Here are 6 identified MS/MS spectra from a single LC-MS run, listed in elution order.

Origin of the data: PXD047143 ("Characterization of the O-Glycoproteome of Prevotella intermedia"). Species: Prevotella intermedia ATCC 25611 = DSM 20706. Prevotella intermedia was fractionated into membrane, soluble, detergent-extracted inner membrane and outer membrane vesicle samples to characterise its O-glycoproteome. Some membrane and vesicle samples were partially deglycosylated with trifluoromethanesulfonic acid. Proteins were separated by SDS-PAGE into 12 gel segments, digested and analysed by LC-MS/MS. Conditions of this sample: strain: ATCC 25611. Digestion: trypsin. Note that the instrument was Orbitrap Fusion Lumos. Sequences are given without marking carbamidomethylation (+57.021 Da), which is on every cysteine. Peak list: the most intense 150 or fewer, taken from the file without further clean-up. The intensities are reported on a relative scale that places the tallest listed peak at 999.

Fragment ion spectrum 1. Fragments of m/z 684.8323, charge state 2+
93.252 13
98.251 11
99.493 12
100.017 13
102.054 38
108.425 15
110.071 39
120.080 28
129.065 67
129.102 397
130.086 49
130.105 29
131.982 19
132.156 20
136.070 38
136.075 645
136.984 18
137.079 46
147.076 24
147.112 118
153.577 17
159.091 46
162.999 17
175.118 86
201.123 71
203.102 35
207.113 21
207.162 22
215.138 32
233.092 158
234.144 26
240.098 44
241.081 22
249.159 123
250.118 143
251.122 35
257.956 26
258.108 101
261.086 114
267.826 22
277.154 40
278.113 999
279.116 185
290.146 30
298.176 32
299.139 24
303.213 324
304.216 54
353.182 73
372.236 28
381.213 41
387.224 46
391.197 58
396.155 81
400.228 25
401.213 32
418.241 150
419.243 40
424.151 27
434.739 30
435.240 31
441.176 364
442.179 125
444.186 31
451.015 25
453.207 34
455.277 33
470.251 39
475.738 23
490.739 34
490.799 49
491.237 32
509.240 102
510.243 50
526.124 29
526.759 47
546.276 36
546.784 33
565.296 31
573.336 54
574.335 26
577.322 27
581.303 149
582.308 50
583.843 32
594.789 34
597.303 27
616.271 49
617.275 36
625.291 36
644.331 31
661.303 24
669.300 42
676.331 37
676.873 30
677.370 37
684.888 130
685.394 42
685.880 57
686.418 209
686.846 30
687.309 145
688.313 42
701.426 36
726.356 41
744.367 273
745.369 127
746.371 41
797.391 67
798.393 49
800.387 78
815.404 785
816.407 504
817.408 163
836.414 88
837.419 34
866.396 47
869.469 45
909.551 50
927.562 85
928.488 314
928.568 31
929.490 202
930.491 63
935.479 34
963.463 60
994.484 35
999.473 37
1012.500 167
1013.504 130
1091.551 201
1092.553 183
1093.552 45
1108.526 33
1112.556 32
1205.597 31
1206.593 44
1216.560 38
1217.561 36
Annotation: 147.112: y1 +K; 303.213: y2 +R; 418.241: y3 +D; 581.303: y4 +Y; 744.367: y5 +Y; 815.404: y6 +A; 928.488: y7 +I; 1091.551: y8 +Y; 546.276: y8++; 1205.597: y9 +N; 278.113: b2 +YN; 441.176: b3 +Y; 625.291: b5 +IA; 129.102: y1-H2O; 130.086: y1-NH3; 400.228: y3-H2O; 401.213: y3-NH3; 726.356: y5-H2O; 797.391: y6-H2O; 594.789: y9-NH3++; 261.086: b2-NH3; 424.151: b3-NH3; 250.118: a2; 597.303: a5; 249.159: YI-CO internal; 277.154: YI internal; 391.197: NYI internal; 136.075: immonium Y; 130.105: y1-H2O isotope; 137.079: immonium Y isotope; 251.122: a2 isotope; 279.116: b2 isotope; 304.216: y2 isotope; 419.243: y3 isotope; 442.179: b3 isotope; 582.308: y4 isotope; 745.369: y5 isotope; 746.371: y5 2nd isotope; 798.393: y6-H2O isotope; 816.407: y6 isotope; 817.408: y6 2nd isotope; 929.490: y7 isotope; 930.491: y7 2nd isotope; 1092.553: y8 isotope; 1093.552: y8 2nd isotope; 1206.593: y9 isotope
Top candidate: YNYIAYYDRK (99%)
Cleavages seen: 9 of 9

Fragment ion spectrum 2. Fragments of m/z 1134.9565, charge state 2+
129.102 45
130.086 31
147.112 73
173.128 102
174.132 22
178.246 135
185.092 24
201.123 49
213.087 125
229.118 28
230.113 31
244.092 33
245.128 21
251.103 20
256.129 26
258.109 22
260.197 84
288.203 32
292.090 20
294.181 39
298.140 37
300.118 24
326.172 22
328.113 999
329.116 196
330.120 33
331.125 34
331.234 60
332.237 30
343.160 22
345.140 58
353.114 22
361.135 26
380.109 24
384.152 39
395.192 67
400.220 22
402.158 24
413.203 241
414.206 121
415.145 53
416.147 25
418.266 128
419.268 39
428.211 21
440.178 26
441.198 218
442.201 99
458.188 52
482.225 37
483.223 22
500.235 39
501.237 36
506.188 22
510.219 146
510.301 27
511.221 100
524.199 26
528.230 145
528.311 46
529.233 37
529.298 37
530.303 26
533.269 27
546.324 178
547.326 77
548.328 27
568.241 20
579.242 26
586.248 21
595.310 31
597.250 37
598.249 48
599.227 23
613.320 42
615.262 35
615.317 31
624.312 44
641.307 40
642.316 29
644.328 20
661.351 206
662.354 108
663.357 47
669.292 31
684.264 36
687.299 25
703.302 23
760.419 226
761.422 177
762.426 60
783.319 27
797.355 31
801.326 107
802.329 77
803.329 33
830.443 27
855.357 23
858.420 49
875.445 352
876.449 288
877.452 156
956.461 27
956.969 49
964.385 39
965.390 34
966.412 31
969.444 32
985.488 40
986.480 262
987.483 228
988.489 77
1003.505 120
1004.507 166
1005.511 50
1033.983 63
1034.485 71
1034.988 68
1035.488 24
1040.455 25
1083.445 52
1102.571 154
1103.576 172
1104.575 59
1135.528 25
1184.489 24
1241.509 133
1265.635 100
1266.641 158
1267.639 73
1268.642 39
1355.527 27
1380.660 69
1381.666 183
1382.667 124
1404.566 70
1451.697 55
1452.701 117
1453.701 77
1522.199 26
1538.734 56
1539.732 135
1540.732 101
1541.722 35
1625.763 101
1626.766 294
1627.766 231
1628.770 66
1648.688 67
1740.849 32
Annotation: 147.112: y1 +K; 294.181: y2 +F; 684.264: y5 +CDD; 797.355: y6 +I; 244.092: b2 +NE; 345.140: b3 +T; 129.102: y1-H2O; 130.086: y1-NH3; 328.113: b3-NH3; 329.116: b3-NH3 isotope; 330.120: b3-NH3 2nd isotope
Top candidate: NETMDPFYGTSNDICDDFK (90%)
Cleavages seen: 6 of 18
Probable second peptide in the scan: SLPDDISSADYVQDVDQSALK (2+), giving 201.123: b2; 260.197: y2; 331.234: y3; 413.203: b4; 418.266: y4; 528.230: b5; 546.324: y5; 661.351: y6; 760.419: y7; 875.445: y8; 1003.505: y9; 1102.571: y10; 1265.635: y11; 1380.660: y12; 1451.697: y13; 1538.734: y14; 1625.763: y15

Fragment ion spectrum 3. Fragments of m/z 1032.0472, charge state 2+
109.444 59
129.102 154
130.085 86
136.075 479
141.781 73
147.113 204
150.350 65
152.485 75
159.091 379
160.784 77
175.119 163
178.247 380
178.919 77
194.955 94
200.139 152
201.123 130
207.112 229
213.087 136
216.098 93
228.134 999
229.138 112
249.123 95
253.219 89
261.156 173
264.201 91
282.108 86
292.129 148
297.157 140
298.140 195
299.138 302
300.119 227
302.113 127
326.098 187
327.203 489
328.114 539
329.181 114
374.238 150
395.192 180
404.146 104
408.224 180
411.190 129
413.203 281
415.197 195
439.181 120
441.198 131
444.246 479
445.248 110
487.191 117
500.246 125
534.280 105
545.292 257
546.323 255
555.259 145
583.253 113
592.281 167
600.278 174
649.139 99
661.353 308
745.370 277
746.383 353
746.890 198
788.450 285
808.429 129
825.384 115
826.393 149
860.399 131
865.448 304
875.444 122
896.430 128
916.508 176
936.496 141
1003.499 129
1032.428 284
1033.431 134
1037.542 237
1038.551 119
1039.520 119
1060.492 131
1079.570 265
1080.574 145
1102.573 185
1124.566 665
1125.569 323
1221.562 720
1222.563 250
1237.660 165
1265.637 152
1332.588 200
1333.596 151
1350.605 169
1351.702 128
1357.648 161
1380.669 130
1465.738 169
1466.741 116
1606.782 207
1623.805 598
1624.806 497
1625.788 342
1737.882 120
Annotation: 175.119: y1 +R; 808.429: y7; 865.448: y8 +G; 936.496: y9 +A; 1037.542: y10 +T; 1124.566: y11 +S; 1237.660: y12 +L; 1351.702: y13 +N; 1465.738: y14 +N; 1623.805: y16 +GT; 228.134: b2 +IN; 327.203: b3 +V; 1606.782: y16-NH3; 200.139: a2; 229.138: b2 isotope; 1038.551: y10 isotope; 1125.569: y11 isotope; 1466.741: y14 isotope; 1624.806: y16 isotope
Top candidate: INVIGTNNLSTAGNATLSFR (99%)
Cleavages seen: 12 of 19
Probable second peptide in the scan: IDWANIEPTYNAETPAEK (2+), giving 147.113: y1; 415.197: b3; 444.246: y4; 545.292: y5; 600.278: b5; 745.370: y7

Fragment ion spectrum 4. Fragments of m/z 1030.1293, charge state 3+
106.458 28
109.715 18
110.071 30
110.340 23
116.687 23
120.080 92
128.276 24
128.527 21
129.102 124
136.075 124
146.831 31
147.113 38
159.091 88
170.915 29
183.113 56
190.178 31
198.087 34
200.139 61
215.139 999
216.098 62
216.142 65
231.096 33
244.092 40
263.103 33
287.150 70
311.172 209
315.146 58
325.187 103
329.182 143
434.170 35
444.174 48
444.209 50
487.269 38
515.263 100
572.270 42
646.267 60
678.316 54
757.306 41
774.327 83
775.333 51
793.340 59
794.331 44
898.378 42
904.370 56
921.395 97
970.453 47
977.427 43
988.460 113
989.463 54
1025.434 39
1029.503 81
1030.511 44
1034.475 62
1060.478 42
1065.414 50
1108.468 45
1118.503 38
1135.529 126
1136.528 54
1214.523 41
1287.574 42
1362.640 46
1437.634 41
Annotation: 215.139: y2 +PV; 988.460: y9; 1135.529: y10 +F; 1362.640: y12 +NL; 1034.475: y18++; 1287.574: y22++; 329.182: b3 +LSQ; 515.263: b4 +W; 977.427: b16++; 1437.634: b24++; 325.187: y3-H2O; 970.453: y9-H2O; 1118.503: y10-NH3; 183.113: b2-H2O; 311.172: b3-H2O; 487.269: a4; 198.087: SQ-H2O internal; 200.139: KA internal; 216.098: SQ internal; 231.096: TE internal; 244.092: EN internal; 263.103: FD internal; 287.150: QW-CO internal; 315.146: QW internal; 444.174: AEDQ internal; 444.209: DKAE internal; 120.080: immonium F; 159.091: immonium W; 216.142: y2 isotope; 989.463: y9 isotope; 1136.528: y10 isotope
Top candidate: LSQWFDEDEM[Oxidation]KATENLFSDKAEDQPV (90%)
Cleavages seen: 7 of 25

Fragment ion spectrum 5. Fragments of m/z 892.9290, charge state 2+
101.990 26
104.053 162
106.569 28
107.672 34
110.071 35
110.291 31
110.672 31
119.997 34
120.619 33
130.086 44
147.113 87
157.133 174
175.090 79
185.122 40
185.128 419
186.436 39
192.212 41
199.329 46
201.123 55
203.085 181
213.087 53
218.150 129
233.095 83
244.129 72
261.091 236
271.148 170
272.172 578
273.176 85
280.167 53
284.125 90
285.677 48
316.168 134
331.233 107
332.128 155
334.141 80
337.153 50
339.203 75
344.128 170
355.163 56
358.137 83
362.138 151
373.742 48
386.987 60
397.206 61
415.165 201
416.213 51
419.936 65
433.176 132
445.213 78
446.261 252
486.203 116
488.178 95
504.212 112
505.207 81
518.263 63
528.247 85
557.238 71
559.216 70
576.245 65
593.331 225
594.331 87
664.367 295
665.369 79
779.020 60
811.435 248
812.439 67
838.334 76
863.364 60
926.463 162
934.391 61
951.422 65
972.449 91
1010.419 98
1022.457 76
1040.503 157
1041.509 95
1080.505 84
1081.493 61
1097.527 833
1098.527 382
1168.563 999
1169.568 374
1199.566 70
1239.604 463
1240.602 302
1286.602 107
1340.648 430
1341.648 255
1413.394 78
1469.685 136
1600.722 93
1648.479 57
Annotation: 147.113: y1 +K; 218.150: y2 +A; 331.233: y3 +L; 446.261: y4 +D; 593.331: y5 +F; 664.367: y6 +A; 811.435: y7 +F; 926.463: y8 +D; 1040.503: y9 +N; 1097.527: y10 +G; 1168.563: y11 +A; 1239.604: y12 +A; 1340.648: y13 +T; 1469.685: y14 +E; 1600.722: y15 +M; 185.128: b2 +IA; 316.168: b3 +M; 445.213: b4 +E; 130.086: y1-NH3; 201.123: y2-NH3; 1080.505: y10-NH3; 528.247: b5-H2O; 157.133: a2; 175.090: AM-CO internal; 203.085: AM internal; 233.095: ME-CO internal; 244.129: TAA internal; 261.091: ME internal; 332.128: AME internal; 334.141: DFA internal; 344.128: MET-H2O internal; 358.137: AGND internal; 362.138: MET internal; 433.176: AMET internal; 104.053: immonium M; 594.331: y5 isotope; 665.369: y6 isotope; 812.439: y7 isotope; 1041.509: y9 isotope; 1098.527: y10 isotope; 1169.568: y11 isotope; 1240.602: y12 isotope; 1341.648: y13 isotope
Top candidate: IAMETAAGNDFAFDLAK (99%)
Cleavages seen: 15 of 16

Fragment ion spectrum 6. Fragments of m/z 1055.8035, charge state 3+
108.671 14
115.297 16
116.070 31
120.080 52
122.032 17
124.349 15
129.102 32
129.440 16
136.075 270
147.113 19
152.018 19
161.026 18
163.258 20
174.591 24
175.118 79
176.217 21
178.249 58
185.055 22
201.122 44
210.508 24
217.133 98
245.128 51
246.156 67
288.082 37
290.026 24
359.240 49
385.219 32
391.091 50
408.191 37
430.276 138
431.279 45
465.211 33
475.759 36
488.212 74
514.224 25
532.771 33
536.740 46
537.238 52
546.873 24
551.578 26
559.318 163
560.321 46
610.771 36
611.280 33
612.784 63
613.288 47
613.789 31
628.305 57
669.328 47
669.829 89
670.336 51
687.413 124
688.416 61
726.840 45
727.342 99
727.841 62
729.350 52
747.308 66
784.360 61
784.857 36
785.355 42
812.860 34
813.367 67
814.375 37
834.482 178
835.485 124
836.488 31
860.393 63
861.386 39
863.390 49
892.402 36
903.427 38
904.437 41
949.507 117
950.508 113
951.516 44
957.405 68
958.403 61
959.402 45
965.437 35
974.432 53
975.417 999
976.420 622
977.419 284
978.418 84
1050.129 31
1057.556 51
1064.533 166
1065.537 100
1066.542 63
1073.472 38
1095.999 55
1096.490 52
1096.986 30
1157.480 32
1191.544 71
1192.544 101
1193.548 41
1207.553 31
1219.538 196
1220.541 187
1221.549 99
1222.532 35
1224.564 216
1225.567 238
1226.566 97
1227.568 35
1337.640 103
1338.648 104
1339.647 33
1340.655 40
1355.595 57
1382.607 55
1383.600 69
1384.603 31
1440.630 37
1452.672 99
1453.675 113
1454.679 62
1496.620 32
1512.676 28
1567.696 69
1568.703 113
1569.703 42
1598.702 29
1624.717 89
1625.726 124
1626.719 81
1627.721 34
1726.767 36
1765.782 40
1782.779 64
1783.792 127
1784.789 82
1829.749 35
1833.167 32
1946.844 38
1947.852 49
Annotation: 175.118: y1 +R; 246.156: y2 +A; 359.240: y3 +L; 430.276: y4 +A; 559.318: y5 +E; 687.413: y6 +K; 834.482: y7 +F; 949.507: y8 +D; 1064.533: y9 +D; 532.771: y9++; 1224.564: y10 +C; 612.784: y10++; 1337.640: y11 +I; 669.328: y11++; 1452.672: y12 +D; 726.840: y12++; 1567.696: y13 +D; 784.360: y13++; 1624.717: y14 +G; 812.860: y14++; 863.390: y15++ +T; 1782.779: y16 +G; 385.219: b3 +IDR; 628.305: b5 +NE; 729.350: b6 +T; 860.393: b7 +M; 975.417: b8 +D; 488.212: b8++; 536.740: b9++ +P; 1219.538: b10 +F; 1382.607: b11 +Y; 611.280: b5-NH3; 957.405: b8-H2O; 201.122: a2; 1191.544: a10; 217.133: PF-CO internal; 245.128: PF internal; 288.082: GDD internal; 391.091: CDD internal; 408.191: PFY internal; 465.211: PFYG internal; 120.080: immonium F; 136.075: immonium Y; 431.279: y4 isotope; 537.238: b9++ isotope; 560.321: y5 isotope; 613.288: y10++ isotope; 613.789: y10++ 2nd isotope; 669.829: y11++ isotope; 670.336: y11++ 2nd isotope; 688.416: y6 isotope; 727.342: y12++ isotope; 727.841: y12++ 2nd isotope; 784.857: y13++ isotope; 785.355: y13++ 2nd isotope; 813.367: y14++ isotope; 835.485: y7 isotope; 836.488: y7 2nd isotope; 950.508: y8 isotope; 951.516: y8 2nd isotope; 958.403: b8-H2O isotope; 959.402: b8-H2O 2nd isotope; 976.420: b8 isotope; 977.419: b8 2nd isotope; 978.418: b8 3rd isotope; 1065.537: y9 isotope; 1066.542: y9 2nd isotope; 1192.544: a10 isotope; 1193.548: a10 2nd isotope; 1220.541: b10 isotope; 1221.549: b10 2nd isotope; 1225.567: y10 isotope; 1226.566: y10 2nd isotope; 1227.568: y10 3rd isotope; 1338.648: y11 isotope; 1339.647: y11 2nd isotope; 1340.655: y11 3rd isotope; 1383.600: b11 isotope; 1384.603: b11 2nd isotope; 1453.675: y12 isotope; 1454.679: y12 2nd isotope; 1568.703: y13 isotope; 1569.703: y13 2nd isotope; 1625.726: y14 isotope; 1626.719: y14 2nd isotope; 1627.721: y14 3rd isotope; 1783.792: y16 isotope; 1784.789: y16 2nd isotope
Top candidate: IDRNETMDPFYGTGDDICDDFKEALAR isolated at M+1 (90%)
Cleavages seen: 23 of 26